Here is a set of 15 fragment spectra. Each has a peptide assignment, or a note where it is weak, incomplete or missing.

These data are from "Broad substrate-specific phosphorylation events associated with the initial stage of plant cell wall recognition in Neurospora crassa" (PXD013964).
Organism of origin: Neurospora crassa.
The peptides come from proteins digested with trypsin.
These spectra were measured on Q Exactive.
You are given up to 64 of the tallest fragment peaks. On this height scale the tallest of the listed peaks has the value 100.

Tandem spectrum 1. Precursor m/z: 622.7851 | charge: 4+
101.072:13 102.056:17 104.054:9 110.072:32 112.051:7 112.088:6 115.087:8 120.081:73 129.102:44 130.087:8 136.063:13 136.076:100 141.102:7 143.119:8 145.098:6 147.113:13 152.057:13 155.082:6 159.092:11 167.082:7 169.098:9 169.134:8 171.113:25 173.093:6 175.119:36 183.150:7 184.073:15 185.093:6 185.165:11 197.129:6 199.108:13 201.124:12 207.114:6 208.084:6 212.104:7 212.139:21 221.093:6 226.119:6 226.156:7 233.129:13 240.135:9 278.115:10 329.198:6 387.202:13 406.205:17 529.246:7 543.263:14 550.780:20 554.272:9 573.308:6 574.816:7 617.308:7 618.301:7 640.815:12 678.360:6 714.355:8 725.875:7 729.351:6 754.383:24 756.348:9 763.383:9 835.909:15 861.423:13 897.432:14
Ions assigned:
175.119 → y1 +R
406.205 → y4 +SGS
543.263 → y5 +H
897.432 → y8 +PAW
199.108 → b2 +TP
640.815 → y12-H3PO4(2+)
725.875 → y14-H3PO4(2+)
754.383 → y15-H3PO4(2+)
835.909 → y16-H3PO4(2+)
529.246 → b6-H2O
171.113 → a2
278.115 → int. YGG
110.072 → H immonium
112.088 → R-NH3 immonium
136.076 → Y immonium
159.092 → W immonium
Putative peptide: TPYGGATAYGGIGSRT[Phospho]PAWHSGSR selected as M+1
P(correct): 0.55
Other possibilities: TPYGGATAYGGIGS[Phospho]RTPAWHSGSR selected as M+1 - 0.35
Protein: Transcription elongation factor spt5 (trf-3, Q7S3C4)
Species: Neurospora crassa
Precursor neutral mass: 2487.111 Da (M+1 peak)

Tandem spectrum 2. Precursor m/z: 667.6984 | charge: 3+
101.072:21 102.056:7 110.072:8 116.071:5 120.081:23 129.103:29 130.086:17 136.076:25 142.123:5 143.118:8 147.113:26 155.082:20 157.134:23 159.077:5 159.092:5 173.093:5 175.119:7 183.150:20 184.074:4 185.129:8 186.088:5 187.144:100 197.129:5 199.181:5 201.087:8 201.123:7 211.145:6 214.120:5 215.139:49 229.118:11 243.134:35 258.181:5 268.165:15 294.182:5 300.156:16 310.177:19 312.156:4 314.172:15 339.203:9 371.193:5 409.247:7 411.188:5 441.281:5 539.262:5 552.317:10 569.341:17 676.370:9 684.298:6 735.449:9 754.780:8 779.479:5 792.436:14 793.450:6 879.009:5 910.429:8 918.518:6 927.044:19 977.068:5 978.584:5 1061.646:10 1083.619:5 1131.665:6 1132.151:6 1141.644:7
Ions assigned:
147.113 → y1 +K
294.182 → y2 +F
539.262 → y4 +NM
910.429 → y7 +E[Methyl]EV
441.281 → b4
569.341 → b5 +Q
779.479 → b7 +PI
978.584 → b9 +QA
129.103 → y1-H2O
130.086 → y1-NH3
211.145 → b2-NH3
552.317 → b5-NH3
101.072 → Q immonium
102.056 → E immonium
120.081 → F immonium
Putative peptide: KVNVQPIQAIE[Methyl]EVNMFK
P(correct): 0.45
Other possibilities: KVNVQPIQAIEE[Methyl]VNMFK - 0.45
Protein: Nascent polypeptide-associated complex subunit beta (npc-2, Q7SDU4)
Species: Neurospora crassa
Precursor neutral mass: 2000.073 Da

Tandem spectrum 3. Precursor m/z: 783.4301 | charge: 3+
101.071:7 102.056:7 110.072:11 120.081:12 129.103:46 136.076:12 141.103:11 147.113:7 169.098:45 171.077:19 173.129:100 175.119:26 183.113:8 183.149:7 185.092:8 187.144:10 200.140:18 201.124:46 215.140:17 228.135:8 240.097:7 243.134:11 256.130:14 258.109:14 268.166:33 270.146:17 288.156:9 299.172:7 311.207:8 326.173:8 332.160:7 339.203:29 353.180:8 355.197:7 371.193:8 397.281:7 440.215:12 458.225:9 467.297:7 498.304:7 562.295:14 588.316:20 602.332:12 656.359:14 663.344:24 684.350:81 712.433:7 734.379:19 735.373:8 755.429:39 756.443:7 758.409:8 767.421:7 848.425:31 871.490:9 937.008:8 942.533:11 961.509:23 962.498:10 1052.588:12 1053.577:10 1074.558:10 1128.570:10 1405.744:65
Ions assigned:
175.119 → y1 +R
562.295 → y5
663.344 → y6 +T
734.379 → y7 +A
848.425 → y8 +N
961.509 → y9 +L
1405.744 → y13
767.421 → y14(2+) +K
201.124 → b2 +SL
288.156 → b3 +S
942.533 → b10
937.008 → b19(2+)
602.332 → y11-H2O(2+)
183.113 → b2-H2O
270.146 → b3-H2O
371.193 → b4-H2O
458.225 → b5-H2O
173.129 → a2
141.103 → int. PA-CO
169.098 → int. PA
185.092 → int. SP
200.140 → int. AK
228.135 → int. LN
256.130 → int. SPA
268.166 → int. PAV
299.172 → int. LNA
332.160 → int. PSF
339.203 → int. PAVA
355.197 → int. SPAV
467.297 → int. PAVAK
120.081 → F immonium
Putative peptide: SLSTSPAVAKPSFILNATSNVSR selected as M+1
P(correct): 0.99
Protein: Uncharacterized protein (NCU04287, F5HGN4)
Species: Neurospora crassa
Precursor neutral mass: 2347.268 Da (M+1 peak)

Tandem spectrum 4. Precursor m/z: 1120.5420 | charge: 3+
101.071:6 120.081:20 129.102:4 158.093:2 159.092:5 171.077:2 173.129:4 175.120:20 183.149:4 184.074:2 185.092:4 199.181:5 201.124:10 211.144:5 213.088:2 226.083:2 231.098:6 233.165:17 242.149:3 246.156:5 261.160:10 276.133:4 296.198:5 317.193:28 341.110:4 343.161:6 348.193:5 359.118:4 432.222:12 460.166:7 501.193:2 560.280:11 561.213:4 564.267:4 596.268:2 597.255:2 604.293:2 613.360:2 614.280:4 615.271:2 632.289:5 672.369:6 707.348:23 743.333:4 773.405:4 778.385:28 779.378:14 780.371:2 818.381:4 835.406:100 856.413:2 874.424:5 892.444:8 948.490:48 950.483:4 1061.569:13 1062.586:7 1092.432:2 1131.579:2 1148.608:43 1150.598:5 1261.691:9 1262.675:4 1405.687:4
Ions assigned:
175.120 → y1 +R
246.156 → y2 +A
317.193 → y3 +A
432.222 → y4 +D
560.280 → y5 +Q
707.348 → y6 +F
778.385 → y7 +A
835.406 → y8 +G
948.490 → y9 +I
1061.569 → y10 +L
1148.608 → y11 +S
1261.691 → y12 +I
261.160 → b2 +FI
348.193 → b3 +S
564.267 → b5 +TD
892.444 → b9
158.093 → y1-NH3
818.381 → y8-NH3
1131.579 → y11-NH3
874.424 → b9-H2O
233.165 → a2
173.129 → int. IS-CO
201.124 → int. IS
213.088 → int. ET-H2O
231.098 → int. ET
242.149 → int. AGI
276.133 → int. FQ
101.071 → Q immonium
120.081 → F immonium
Putative peptide: FISTDSAGISVDETTTEN[Deamidated]DLISLIGAFQDAAR selected as M+1
P(correct): 0.65
Other possibilities: FISTDSAGISVDETTTENDLISLIGAFQDAAR selected as M+2 - 0.25
Protein: Glycine cleavage system P protein (NCU02475, Q7SG89)
Species: Neurospora crassa
Precursor neutral mass: 3358.604 Da (M+1 peak)

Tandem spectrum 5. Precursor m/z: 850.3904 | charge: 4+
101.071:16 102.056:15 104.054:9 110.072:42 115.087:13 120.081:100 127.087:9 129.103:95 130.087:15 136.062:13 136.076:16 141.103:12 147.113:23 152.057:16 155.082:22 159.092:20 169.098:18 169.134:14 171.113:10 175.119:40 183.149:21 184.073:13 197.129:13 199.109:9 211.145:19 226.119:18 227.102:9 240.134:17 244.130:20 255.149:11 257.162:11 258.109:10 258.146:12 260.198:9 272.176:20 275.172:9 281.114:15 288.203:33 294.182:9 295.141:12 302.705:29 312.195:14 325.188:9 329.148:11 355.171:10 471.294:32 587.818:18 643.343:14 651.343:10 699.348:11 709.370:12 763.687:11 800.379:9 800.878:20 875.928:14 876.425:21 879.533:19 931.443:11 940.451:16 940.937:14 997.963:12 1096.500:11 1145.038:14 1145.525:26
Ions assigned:
175.119 → y1 +R
288.203 → y2 +I
643.343 → y5 +PEE
587.818 → y9(2+)
875.928 → y14(2+)
940.451 → y15(2+) +E
997.963 → y16(2+) +D
699.348 → b7
931.443 → y15-H2O(2+)
1096.500 → y19-H3PO4(2+)
1145.038 → y20-H3PO4(2+)
272.176 → a2
240.134 → int. AAP
258.109 → int. DAA
294.182 → int. PLT-H2O
312.195 → int. PLT
329.148 → int. DAAA
101.071 → Q immonium
102.056 → E immonium
120.081 → F immonium
159.092 → W immonium
876.425 → y14(2+) isotope
Putative peptide: WLDAAAAPLTPGS[Phospho]ADEGQEFDFERVPEEIR selected as M+2
P(correct): 0.80
Other possibilities: WLDAAAAPLT[Phospho]PGSADEGQEFDFERVPEEIR selected as M+2 - 0.10
Protein: Maintenance of telomere capping protein 1 (NCU02899, Q7SHK5)
Species: Neurospora crassa
Precursor neutral mass: 3397.532 Da (M+2 peak)

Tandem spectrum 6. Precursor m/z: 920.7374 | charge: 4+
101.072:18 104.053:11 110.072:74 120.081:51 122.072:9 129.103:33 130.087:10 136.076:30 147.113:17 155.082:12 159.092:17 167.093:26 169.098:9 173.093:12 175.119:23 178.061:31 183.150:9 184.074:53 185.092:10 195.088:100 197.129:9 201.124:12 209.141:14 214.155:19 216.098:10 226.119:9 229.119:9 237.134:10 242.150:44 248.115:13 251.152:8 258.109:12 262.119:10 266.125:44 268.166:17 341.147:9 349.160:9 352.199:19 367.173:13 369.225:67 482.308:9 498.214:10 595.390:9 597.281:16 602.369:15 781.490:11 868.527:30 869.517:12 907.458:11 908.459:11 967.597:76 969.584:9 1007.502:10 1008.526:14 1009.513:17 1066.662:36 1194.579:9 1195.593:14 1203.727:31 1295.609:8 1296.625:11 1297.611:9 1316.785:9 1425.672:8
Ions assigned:
175.119 → y1 +R
369.225 → y3 +PP
482.308 → y4 +I
595.390 → y5 +L
781.490 → y7 +SV
868.527 → y8 +S
967.597 → y9 +V
1066.662 → y10 +V
1203.727 → y11 +H
602.369 → y11(2+)
195.088 → b2 +GH
266.125 → b3 +A
367.173 → b4 +T
498.214 → b5 +M
597.281 → b6 +V
352.199 → y3-NH3
248.115 → b3-H2O
349.160 → b4-H2O
167.093 → a2
155.082 → int. GP
169.098 → int. PA
173.093 → int. AT
185.092 → int. PS
201.124 → int. LD-CO
209.141 → int. HV-CO
226.119 → int. GPA
229.119 → int. LD
237.134 → int. HV
251.152 → int. IH
258.109 → int. AAD
262.119 → int. FN
341.147 → int. DGPA
104.053 → M immonium
110.072 → H immonium
120.081 → F immonium
Putative peptide: GHATMVVN[Deamidated]GFNRPSVLDGPAADGVIHVVSSVLIPPR
P(correct): 0.70
Other possibilities: GHATMVVNGFN[Deamidated]RPSVLDGPAADGVIHVVSSVLIPPR - 0.15; GHATMVVNGFNRPSVLDGPAADGVIHVVSSVLIPPR selected as M+1 - 0.05
Protein: FAS1 domain-containing protein (NCU00695, Q7SHV9)
Species: Neurospora crassa
Precursor neutral mass: 3678.920 Da

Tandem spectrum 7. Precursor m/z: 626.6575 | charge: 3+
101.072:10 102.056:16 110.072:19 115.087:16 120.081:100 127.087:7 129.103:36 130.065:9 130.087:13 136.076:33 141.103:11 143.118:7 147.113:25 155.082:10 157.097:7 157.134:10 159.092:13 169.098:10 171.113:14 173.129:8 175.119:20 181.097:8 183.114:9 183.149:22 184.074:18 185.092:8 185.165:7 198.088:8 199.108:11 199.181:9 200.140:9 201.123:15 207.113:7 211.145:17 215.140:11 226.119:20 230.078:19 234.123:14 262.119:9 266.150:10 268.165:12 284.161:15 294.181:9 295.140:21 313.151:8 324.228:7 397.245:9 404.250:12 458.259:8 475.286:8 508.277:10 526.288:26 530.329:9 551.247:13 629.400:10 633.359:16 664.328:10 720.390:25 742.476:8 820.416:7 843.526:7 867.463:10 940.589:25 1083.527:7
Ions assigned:
147.113 → y1 +K
404.250 → y4 +GSL
475.286 → y5 +A
633.359 → y7 +GT
720.390 → y8 +S
867.463 → y9 +F
1083.527 → y11 +SE
526.288 → y16(3+)
230.078 → b2 +DN
129.103 → y1-H2O
130.087 → y1-NH3
458.259 → y5-NH3
551.247 → b6-NH3
664.328 → b7-NH3
226.119 → int. AGP
268.165 → int. GPL
324.228 → int. PLI
102.056 → E immonium
120.081 → F immonium
Putative peptide: DNAGPLILSEFSGTAGSLK selected as M+1
P(correct): 0.80
Other possibilities: DN[Deamidated]AGPLILSEFSGTAGSLK - 0.10
Protein: Trehalose-phosphatase (NCU05041, Q7RX47)
Species: Neurospora crassa
Precursor neutral mass: 1876.951 Da (M+1 peak)

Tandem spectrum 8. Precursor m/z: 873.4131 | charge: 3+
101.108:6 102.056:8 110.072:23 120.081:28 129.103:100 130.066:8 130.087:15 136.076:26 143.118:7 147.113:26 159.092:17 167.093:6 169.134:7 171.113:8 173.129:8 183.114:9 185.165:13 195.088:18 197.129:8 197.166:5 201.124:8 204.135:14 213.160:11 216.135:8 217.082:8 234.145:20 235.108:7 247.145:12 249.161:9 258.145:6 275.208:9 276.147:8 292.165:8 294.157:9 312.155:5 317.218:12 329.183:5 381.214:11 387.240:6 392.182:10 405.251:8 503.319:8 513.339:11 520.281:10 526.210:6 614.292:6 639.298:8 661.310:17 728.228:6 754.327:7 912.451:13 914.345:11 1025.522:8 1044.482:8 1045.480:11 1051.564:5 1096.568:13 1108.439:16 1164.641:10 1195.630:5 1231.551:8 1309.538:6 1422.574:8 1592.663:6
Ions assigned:
147.113 → y1 +K
234.145 → y2 +S
381.214 → y3 +F
639.298 → y5 +EE
754.327 → y6 +D
914.345 → y7 +C[Carbamidomethyl]
526.210 → y8(2+) +H
1108.439 → y9 +G
1422.574 → y12 +NSL
292.165 → b2 +KY
405.251 → b3 +L
520.281 → b4 +D
912.451 → b8
1025.522 → b9 +I
1096.568 → b10 +A
1195.630 → b11 +V
129.103 → y1-H2O
130.087 → y1-NH3
216.135 → y2-H2O
387.240 → b3-H2O
1045.480 → b19-H2O(2+)
101.108 → a1
143.118 → int. GI-CO
167.093 → int. GH-CO
171.113 → int. GI
173.129 → int. SL-CO
183.114 → int. SL-H2O
195.088 → int. GH
201.124 → int. SL
235.108 → int. FS
258.145 → int. SGI
329.183 → int. SGIA
392.182 → int. YLD
102.056 → E immonium
110.072 → H immonium
120.081 → F immonium
136.076 → Y immonium
Putative peptide: KYLDFTSGIAVNSLGHC[Carbamidomethyl]DEEFSK selected as M+1
P(correct): 0.95
Protein: Acetylornithine aminotransferase, mitochondrial (arg-8, Q9P3I3)
Species: Neurospora crassa
Precursor neutral mass: 2617.217 Da (M+1 peak)

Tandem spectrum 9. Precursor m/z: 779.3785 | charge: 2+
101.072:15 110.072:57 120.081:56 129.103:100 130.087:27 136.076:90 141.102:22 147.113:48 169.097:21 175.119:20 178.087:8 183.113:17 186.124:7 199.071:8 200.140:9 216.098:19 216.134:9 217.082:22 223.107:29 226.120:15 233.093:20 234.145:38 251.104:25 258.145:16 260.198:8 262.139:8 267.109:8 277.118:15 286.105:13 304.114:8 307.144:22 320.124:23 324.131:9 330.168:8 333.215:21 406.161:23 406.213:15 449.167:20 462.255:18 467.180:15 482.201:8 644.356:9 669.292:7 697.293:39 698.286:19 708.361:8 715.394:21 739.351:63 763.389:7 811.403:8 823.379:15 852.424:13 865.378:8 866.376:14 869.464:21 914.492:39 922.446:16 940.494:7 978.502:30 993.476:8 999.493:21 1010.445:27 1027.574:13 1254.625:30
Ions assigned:
147.113 → y1 +K
234.145 → y2 +S
333.215 → y3 +V
462.255 → y4 +E
708.361 → y6 +M[Oxidation]V
978.502 → y9 +AQA
251.104 → b2 +YS
467.180 → b4 +SE
129.103 → y1-H2O
130.087 → y1-NH3
216.134 → y2-H2O
914.492 → y9-CH4SO
233.093 → b2-H2O
320.124 → b3-H2O
449.167 → b4-H2O
223.107 → a2
286.105 → int. SSE-H2O
304.114 → int. SSE
330.168 → int. SEI
101.072 → Q immonium
136.076 → Y immonium
Putative peptide: YSSEIAQAM[Oxidation]VEVSK
P(correct): 0.99
Precursor mass error: +2.1 ppm
Protein: ATP synthase subunit 9, mitochondrial (oli, P00842)
Species: Neurospora crassa
Precursor neutral mass: 1556.742 Da
Specificity: one end was not made by the enzyme

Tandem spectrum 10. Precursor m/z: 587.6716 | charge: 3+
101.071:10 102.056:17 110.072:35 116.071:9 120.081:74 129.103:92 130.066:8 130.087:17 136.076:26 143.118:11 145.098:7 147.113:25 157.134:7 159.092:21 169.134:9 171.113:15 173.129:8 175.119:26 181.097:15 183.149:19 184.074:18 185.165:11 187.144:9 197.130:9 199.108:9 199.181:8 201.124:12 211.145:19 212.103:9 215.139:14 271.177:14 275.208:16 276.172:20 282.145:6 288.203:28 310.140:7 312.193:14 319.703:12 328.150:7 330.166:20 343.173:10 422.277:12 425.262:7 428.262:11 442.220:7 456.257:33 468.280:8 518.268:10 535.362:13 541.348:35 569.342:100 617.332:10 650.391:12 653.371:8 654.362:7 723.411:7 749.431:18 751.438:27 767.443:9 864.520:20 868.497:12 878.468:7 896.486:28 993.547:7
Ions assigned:
147.113 → y1 +K
275.208 → y2 +K
422.277 → y3 +F
535.362 → y4 +L
650.391 → y5 +D
751.438 → y6 +T
864.520 → y7 +I
343.173 → b3 +GRE
456.257 → b4 +L
569.342 → b5 +L
767.443 → b7 +PT
896.486 → b8 +E
129.103 → y1-H2O
130.087 → y1-NH3
276.172 → b5-H2O(2+)
749.431 → b7-H2O
878.468 → b8-H2O
428.262 → a4
541.348 → a5
310.140 → int. PTE-H2O
312.193 → int. LPT
328.150 → int. PTE
330.166 → int. ITD
102.056 → E immonium
120.081 → F immonium
Putative peptide: GRELLPTEITDLFKK selected as M+1
P(correct): 0.99
Protein: 2-isopropylmalate synthase (leu-4, Q7SFM2)
Species: Neurospora crassa
Precursor neutral mass: 1759.993 Da (M+1 peak)

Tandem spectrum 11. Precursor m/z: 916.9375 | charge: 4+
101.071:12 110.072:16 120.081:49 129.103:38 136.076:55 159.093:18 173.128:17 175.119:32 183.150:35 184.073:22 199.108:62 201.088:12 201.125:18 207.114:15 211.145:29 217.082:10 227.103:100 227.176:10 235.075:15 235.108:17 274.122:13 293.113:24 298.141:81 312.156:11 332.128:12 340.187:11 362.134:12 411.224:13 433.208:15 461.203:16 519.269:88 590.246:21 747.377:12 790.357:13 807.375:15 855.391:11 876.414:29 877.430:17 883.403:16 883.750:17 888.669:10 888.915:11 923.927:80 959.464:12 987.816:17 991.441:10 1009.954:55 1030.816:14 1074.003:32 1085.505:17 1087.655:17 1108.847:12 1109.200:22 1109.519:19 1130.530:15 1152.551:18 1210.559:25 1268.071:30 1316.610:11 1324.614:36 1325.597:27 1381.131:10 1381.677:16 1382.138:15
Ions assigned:
175.119 → y1 +R
519.269 → y4 +ASW
747.377 → y6 +LD
876.414 → y7 +E
991.441 → y8 +D
855.391 → y14(2+)
923.927 → y15(2+) +H
1009.954 → y17(2+) +GD
1074.003 → y18(2+) +K
1130.530 → y19(2+) +L
1210.559 → y20(2+) +C[Carbamidomethyl]
807.375 → y20(3+)
1268.071 → y21(2+) +D
1324.614 → y22(2+) +L
883.403 → y22(3+)
1381.131 → y23(2+) +I
987.816 → y25(3+) +SL
1030.816 → y26(3+) +E
1108.847 → y28(3+) +AY
211.145 → b2 +IP
340.187 → b3 +E
411.224 → b4 +A
790.357 → b7 +YES
183.150 → a2
173.128 → int. SL-CO
199.108 → int. PE-CO
201.088 → int. EA
201.125 → int. SL
207.114 → int. AY-CO
217.082 → int. ES
227.103 → int. PE
227.176 → int. LI
235.108 → int. AY
274.122 → int. C[Carbamidomethyl]L
293.113 → int. YE
298.141 → int. PEA
461.203 → int. PEAY
590.246 → int. PEAYE
110.072 → H immonium
120.081 → F immonium
136.076 → Y immonium
159.093 → W immonium
Putative peptide: IPEAYESLILDC[Carbamidomethyl]LKGDHSNFVRDDELDASWR selected as M+1
P(correct): 0.99
Protein: Glucose-6-phosphate 1-dehydrogenase (NCU09111, Q7RV86)
Species: Neurospora crassa
Precursor neutral mass: 3663.721 Da (M+1 peak)

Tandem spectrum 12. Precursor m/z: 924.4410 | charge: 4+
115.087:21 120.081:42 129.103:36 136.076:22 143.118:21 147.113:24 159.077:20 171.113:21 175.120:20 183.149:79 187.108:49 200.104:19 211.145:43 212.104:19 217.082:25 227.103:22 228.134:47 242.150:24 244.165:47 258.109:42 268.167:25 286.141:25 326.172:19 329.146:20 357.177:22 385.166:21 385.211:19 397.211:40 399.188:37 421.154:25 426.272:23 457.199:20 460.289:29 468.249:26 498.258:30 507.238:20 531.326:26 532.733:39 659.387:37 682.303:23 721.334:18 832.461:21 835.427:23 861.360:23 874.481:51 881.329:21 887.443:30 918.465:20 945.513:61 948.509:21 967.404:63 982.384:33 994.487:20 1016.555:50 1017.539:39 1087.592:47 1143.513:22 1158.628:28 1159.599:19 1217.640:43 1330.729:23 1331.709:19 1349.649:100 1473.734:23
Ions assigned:
147.113 → y1 +K
460.289 → y5
531.326 → y6 +A
659.387 → y8 +GA
874.481 → y10 +SQ
945.513 → y11 +A
1016.555 → y12 +A
1087.592 → y13 +A
1158.628 → y14 +A
1473.734 → y17 +ADE
887.443 → y21(2+)
994.487 → y23(2+) +DV
421.154 → b3 +C[Carbamidomethyl]PY
967.404 → b8
532.733 → b9(2+) +P
682.303 → b12(2+) +IGE
129.103 → y1-H2O
200.104 → int. AGA
242.150 → int. VAA
258.109 → int. GEA
268.167 → int. PIG
286.141 → int. ADV
329.146 → int. EAGA
357.177 → int. AADV
397.211 → int. PIGE
468.249 → int. PIGEA
136.076 → Y immonium
Putative peptide: C[Carbamidomethyl]PYKDTMAPIGEAGAAADVAASAADEAAAASQGAAGAGKK selected as M+3
P(correct): 0.90
Protein: Eukaryotic translation initiation factor 3 subunit G (eif3g, Q6MFP4)
Species: Neurospora crassa
Precursor neutral mass: 3693.735 Da (M+3 peak)

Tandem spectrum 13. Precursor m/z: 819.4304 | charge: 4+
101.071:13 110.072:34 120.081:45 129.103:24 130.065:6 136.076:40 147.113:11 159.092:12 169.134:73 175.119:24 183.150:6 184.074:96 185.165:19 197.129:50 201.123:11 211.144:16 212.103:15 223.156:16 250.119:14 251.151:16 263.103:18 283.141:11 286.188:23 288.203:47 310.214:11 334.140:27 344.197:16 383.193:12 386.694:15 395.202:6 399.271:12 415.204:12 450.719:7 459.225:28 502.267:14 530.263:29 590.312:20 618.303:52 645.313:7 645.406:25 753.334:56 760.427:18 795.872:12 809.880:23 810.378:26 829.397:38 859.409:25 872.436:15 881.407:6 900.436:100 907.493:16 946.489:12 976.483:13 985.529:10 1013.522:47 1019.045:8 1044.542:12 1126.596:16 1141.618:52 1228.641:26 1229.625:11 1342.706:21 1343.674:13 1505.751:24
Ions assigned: no ion series assigned
Putative peptide: no confident match
Precursor neutral mass: 3273.692 Da

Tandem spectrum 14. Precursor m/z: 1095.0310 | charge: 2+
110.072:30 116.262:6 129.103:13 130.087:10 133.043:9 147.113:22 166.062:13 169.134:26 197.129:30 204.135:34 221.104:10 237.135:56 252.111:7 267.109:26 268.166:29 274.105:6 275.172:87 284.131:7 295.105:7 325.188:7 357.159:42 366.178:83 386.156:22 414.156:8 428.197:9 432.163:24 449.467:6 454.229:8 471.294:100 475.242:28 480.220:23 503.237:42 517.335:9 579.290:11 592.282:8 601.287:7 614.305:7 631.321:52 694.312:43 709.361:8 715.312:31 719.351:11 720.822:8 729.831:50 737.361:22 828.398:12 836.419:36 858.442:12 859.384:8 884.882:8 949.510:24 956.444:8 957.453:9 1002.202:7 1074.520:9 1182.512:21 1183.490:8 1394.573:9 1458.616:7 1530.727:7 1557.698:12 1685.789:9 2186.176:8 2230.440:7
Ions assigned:
147.113 → y1 +K
204.135 → y2 +G
275.172 → y3 +A
471.294 → y5 +PV
631.321 → y6 +C[Carbamidomethyl]
858.442 → y9 +GAV
1074.520 → y11 +SE
737.361 → y15(2+)
1685.789 → y17 +PD
237.135 → b2 +VH
366.178 → b3 +E
503.237 → b4 +H
715.312 → b6 +PD
828.398 → b7 +L
956.444 → b8 +Q
601.287 → b11(2+) +SAS
694.312 → b13(2+) +EG
729.831 → b14(2+) +A
859.384 → b16(2+) +VC[Carbamidomethyl]
957.453 → b18(2+) +PV
129.103 → y1-H2O
130.087 → y1-NH3
614.305 → y6-NH3
592.282 → b11-H2O(2+)
720.822 → b14-H2O(2+)
475.242 → a4
169.134 → int. PV-CO
197.129 → int. PV
267.109 → int. HE
268.166 → int. PVA
274.105 → int. SEG
325.188 → int. PVAG
357.159 → int. VC[Carbamidomethyl]P
428.197 → int. AVC[Carbamidomethyl]P
454.229 → int. PDLQ
110.072 → H immonium
133.043 → C(cam) immonium
Putative peptide: VHEHPDLQSASEGAVC[Carbamidomethyl]PVAGK selected as M+1
P(correct): 0.99
Protein: Uncharacterized protein (NCU08130, Q7S4K1)
Species: Neurospora crassa
Precursor neutral mass: 2188.047 Da (M+1 peak)

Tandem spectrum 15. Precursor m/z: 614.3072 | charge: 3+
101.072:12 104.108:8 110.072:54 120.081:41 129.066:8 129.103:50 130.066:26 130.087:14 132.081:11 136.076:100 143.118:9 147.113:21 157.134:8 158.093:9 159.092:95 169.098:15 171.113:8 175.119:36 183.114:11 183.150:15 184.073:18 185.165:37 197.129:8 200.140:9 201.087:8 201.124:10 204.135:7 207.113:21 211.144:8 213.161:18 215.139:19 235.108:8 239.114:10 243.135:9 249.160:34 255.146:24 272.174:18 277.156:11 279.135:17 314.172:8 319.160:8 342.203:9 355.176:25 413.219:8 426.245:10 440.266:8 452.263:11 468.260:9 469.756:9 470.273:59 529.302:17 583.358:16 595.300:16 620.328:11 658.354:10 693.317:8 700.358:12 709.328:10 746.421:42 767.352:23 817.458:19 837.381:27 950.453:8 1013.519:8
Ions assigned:
175.119 → y1 +R
272.174 → y2 +P
470.273 → y4 +PT
583.358 → y5 +L
746.421 → y6 +Y
817.458 → y7 +A
215.139 → b2 +IT
709.328 → b7
837.381 → b8 +Q
158.093 → y1-NH3
255.146 → y2-NH3
452.263 → y4-H2O
197.129 → b2-H2O
129.066 → int. GA
183.150 → int. LP-CO
207.113 → int. AY-CO
211.144 → int. LP
235.108 → int. AY
239.114 → int. TH
249.160 → int. YL-CO
277.156 → int. YL
101.072 → Q immonium
110.072 → H immonium
136.076 → Y immonium
159.092 → W immonium
Putative peptide: ITHNDGAQWAYLPTPR selected as M+1
P(correct): 0.98
Protein: Vacuolar protein sorting/targeting protein 10 (vps10, Q7SH60)
Species: Neurospora crassa
Precursor neutral mass: 1839.900 Da (M+1 peak)